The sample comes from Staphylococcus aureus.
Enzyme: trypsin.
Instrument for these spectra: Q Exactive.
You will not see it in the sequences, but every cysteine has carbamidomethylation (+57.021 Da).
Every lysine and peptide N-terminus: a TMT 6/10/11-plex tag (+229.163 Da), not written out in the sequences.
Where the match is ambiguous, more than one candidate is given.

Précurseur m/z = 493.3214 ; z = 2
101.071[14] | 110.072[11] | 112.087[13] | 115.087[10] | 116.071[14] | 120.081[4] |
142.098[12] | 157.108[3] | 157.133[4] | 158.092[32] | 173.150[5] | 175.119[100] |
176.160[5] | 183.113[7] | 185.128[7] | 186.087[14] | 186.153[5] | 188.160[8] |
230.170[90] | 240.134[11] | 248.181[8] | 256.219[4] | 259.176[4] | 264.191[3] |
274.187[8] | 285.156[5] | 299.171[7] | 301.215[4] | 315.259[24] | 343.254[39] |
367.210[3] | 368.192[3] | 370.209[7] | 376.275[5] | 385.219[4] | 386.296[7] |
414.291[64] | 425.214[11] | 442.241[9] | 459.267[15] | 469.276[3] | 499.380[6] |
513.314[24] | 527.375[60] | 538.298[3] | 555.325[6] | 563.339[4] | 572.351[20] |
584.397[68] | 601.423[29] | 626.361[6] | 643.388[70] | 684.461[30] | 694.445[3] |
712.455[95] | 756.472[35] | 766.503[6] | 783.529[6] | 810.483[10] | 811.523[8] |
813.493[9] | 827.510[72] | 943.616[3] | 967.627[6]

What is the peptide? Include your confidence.
LALGQVR
Probability correct: 0.99

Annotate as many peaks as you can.
101.071: immonium Q
112.087: immonium R-NH3
157.108: y1-H2O+
157.133: internal AL-CO
158.092: y1-NH3+
175.119: y1+
185.128: internal AL
186.087: internal GQ
230.170: tag ion
274.187: y2+
285.156: internal GQV
299.171: internal LGQ
315.259: a1+
343.254: b1+
370.209: internal ALGQ
385.219: y3-NH3+
386.296: a2+
414.291: b2+
442.241: y4-NH3+
459.267: y4+
499.380: a3+
527.375: b3+
555.325: y5-NH3+
572.351: y5+
584.397: b4+
626.361: y6-NH3+
643.388: y6+
684.461: a5+
694.445: b5-H2O+
712.455: b5+
783.529: a6+
811.523: b6+

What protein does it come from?
DNA polymerase III subunit delta (QU38_09000, A0AA40MJ53), residues 279 to 285 (other genes whose proteins hold it: 7).

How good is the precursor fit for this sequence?
Theoretical m/z 493.3214; mass error -0.1 ppm.